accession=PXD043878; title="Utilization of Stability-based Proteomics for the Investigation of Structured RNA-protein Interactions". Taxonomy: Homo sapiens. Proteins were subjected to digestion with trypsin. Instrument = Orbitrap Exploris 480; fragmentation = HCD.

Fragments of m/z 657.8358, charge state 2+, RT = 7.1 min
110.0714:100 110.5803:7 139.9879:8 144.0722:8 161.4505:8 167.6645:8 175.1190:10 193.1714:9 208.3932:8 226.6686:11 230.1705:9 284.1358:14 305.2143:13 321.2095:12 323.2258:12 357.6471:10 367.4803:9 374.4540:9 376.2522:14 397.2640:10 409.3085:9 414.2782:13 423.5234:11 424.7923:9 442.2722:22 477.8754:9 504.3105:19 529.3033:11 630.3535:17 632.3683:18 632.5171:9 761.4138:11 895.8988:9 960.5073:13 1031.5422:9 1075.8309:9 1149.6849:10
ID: (+304.21)-AQQEQAAHQ
Confidence: firm
Modifications: a TMTpro tag on the N-terminus
Elemental formula: C48[13C]7H88N16[15N]2O19
Precursor mass error: -5.9 ppm
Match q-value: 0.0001
Protein match: Transforming acidic coiled-coil-containing protein 2 (TACC2, O95359)
Protein positions: 2899-2907
Precursor neutral mass: 1313.657 Da
Cleavage: one end was not made by the enzyme
Residues whose order the peaks leave open: Q5-A6, H8-Q9
Fragment matches: y2 (284.14), b1 (376.25), b2 (504.31), b3 (632.37), b4 (761.41), b6 (960.51), b7 (1031.54), imm(H) (110.07), cleaved tag (305.21)